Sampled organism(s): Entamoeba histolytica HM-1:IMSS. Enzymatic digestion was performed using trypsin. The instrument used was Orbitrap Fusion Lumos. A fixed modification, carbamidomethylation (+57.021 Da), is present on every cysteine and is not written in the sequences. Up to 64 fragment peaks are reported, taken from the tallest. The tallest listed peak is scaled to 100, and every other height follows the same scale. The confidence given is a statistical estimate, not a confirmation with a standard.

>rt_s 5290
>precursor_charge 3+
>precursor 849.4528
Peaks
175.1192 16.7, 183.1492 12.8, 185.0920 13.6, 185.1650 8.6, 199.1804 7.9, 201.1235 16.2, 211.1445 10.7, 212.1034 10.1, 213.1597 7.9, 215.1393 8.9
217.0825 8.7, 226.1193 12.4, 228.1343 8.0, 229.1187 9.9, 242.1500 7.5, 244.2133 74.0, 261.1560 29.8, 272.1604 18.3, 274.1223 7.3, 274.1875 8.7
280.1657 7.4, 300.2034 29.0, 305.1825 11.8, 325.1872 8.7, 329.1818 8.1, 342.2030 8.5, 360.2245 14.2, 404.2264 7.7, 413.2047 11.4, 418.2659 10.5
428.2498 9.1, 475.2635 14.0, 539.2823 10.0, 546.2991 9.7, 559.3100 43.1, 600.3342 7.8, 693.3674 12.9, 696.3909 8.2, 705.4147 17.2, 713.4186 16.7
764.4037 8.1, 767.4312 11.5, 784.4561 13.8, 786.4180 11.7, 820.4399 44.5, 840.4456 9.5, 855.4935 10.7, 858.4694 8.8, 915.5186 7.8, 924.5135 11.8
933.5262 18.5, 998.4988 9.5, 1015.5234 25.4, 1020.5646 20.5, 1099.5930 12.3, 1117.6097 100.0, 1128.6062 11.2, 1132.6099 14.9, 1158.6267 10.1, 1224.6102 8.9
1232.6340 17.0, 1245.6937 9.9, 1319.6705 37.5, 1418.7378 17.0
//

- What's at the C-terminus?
  Lysine (K).

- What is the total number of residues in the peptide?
  25 amino acid residues.

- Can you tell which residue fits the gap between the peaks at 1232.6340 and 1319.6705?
  The peaks are 87.0365 apart, matching serine (S) with residue mass 87.0320.

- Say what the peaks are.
    305.1825 y3 +GTK
  418.2659 y4 +L
  705.4147 y7 +SSL
  820.4399 y8 +D
  933.5262 y9 +I
  1020.5646 y10 +S
  1117.6097 y11 +P
  559.3100 y11 2+
  1232.6340 y12 +D
  1319.6705 y13 +S
  1418.7378 y14 +V
  272.1604 b3 +TGI
  600.3342 b6 +LTN
  713.4186 b7 +L
  784.4561 b8 +A
  855.4935 b9 +A
  1015.5234 b10 +C
  1128.6062 b11 +I
  201.1235 y4-NH3 2+
  915.5186 y9-H2O
  1099.5930 y11-H2O
  696.3909 b7-NH3
  767.4312 b8-NH3
  998.4988 b10-NH3
  185.0920 int(PS)
  185.1650 int(IV-CO)
  213.1597 int(IV)
  215.1393 int(LT)
  228.1343 int(NL)
  229.1187 int(ID)
  274.1223 int(CI)
  329.1818 int(LTN)
  413.2047 int(DPSI)

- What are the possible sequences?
  TGILTNLAACIVSDPSIDSSLLGTK
Assignment confidence: 0.99

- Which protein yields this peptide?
  Signal recognition particle subunit SRP72 (EHI_131200, C4LXI8), residues 100 to 124.

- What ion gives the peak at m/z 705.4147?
  You are looking at y7 at m/z 705.4147, which corresponds to the last 7 residues (SSLLGTK), charge 1+.

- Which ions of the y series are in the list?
  y3, y4, y7, y8, y9, y10, y11, y12, y13 and y14.

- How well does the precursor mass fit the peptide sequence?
  The computed m/z is 849.4509; the error is therefore +2.2 ppm.